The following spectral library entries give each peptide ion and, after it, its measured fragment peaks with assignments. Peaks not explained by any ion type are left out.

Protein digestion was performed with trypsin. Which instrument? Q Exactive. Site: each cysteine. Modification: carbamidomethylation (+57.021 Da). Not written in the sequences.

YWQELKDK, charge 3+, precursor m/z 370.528
101.071	2	imm Q
102.056	3	imm E
129.103	48	y1-H2O
130.087	14	y1-NH3
136.076	100	imm Y
147.113	12	y1
159.092	36	imm W
244.130	4	y2-H2O
262.140	12	y2
322.156	5	a2
357.213	2	int LKD
390.235	5	y3
503.320	4	y4
632.358	3	y5
743.397	5	y6-NH3
Match confidence: 99%